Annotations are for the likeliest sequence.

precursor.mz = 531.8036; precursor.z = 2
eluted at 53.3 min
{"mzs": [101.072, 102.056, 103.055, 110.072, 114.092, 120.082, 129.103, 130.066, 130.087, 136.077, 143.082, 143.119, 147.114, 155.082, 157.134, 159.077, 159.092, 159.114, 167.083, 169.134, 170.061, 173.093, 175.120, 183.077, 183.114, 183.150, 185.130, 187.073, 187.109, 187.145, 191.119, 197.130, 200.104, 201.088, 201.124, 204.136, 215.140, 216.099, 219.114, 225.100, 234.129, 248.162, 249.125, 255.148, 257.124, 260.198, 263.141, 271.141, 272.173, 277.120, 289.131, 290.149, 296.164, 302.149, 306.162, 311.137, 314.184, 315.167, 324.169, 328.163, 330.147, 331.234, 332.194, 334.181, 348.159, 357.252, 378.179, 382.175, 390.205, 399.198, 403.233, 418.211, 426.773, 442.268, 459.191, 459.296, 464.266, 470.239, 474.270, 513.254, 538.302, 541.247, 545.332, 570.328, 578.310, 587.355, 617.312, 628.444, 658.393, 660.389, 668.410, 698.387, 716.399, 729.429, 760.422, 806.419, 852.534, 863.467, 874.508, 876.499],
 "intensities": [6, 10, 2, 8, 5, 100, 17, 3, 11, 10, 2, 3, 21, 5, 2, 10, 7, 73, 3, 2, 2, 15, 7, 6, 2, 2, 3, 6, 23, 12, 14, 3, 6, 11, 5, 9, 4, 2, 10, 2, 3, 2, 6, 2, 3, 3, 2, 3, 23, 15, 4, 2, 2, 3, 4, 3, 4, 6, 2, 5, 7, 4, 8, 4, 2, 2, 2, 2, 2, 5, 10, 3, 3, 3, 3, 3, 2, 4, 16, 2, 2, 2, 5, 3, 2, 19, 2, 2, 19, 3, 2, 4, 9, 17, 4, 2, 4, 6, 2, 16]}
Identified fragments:
y_1 +K 147.11
y_2 +I 260.20
y_3 +A 331.23
y_4 +Q 459.30
y_5 +Q 587.36
y_6 +A 658.39
y_7 +A 729.43
y_8 +F 876.50
b_2 +SV 187.11
b_3 +F 334.18
y_1-H2O 129.10
y_1-NH3 130.09
y_4-NH3 442.27
y_5-NH3 570.33
a_2 159.11
int AA 143.08
int AI-CO 157.13
int AI 185.13
int FA-CO 191.12
int AQ 200.10
int FA 219.11
int QQ 257.12
int AAQ 271.14
int FAA 290.15
int AQQ 328.16
int AAQQ 399.20
int FAAQ 418.21
immonium Q 101.07
immonium F 120.08
Best match: SVFAAQQAIK (0.99)
Elemental formula: C48H79N13O14
Monoisotopic mass: 1061.5869 Da
Explained intensity: 53%
From protein: Endoplasmic reticulum-Golgi intermediate compartment protein (ERV46, Q59X92)
Position in protein: 400-409
Precursor neutral mass: 1061.593 Da

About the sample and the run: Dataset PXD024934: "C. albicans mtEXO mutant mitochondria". Organism(s): Candida albicans. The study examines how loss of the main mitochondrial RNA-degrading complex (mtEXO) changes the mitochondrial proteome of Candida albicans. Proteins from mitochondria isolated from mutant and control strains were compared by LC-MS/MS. The sample: material: isolated mitochondria; extract: FASP trypsin digest. The proteins had been digested by trypsin. The instrument was LTQ Orbitrap Elite, and the fragmentation method was HCD.